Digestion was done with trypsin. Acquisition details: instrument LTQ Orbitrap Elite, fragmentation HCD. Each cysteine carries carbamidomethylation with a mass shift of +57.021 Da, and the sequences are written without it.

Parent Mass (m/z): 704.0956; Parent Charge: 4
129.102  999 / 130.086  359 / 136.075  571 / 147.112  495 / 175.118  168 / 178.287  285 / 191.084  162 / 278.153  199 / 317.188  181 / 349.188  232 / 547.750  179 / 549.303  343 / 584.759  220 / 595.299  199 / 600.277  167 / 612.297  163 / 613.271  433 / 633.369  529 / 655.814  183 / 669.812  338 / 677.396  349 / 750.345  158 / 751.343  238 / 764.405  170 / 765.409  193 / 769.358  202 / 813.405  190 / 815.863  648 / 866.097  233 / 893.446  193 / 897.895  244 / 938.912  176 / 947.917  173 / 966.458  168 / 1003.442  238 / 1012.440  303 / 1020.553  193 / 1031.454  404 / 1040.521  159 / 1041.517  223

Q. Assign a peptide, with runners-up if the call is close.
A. MSGNGRELGEHGLYEYTELKTVAMK
Confidence: 99%

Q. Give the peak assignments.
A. 147.112 -> y1, 278.153 -> y2, 349.188 -> y3, 549.303 -> y5, 677.396 -> y6, 1041.517 -> y18^2, 1031.454 -> b10, 584.759 -> b11^2, 613.271 -> b12^2, 669.812 -> b13^2, 751.343 -> b14^2, 815.863 -> b15^2, 947.917 -> b17^2, 1012.440 -> b18^2, 129.102 -> y1-H2O, 130.086 -> y1-NH3, 938.912 -> b17-H2O^2, 1003.442 -> b18-H2O^2, 191.084 -> a2, 136.075 -> imm(Y)

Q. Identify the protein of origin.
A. Aldehyde dehydrogenase 1A1 (Aldh1a1, P24549), residues 471 to 495.

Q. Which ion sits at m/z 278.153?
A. The signal at m/z 278.153 is annotated y2: the last 2 residues (MK), charge 1+.

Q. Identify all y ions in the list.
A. y1, y2, y3, y5, y6 and y18.

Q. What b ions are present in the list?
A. b10, b11, b12, b13, b14, b15, b17 and b18.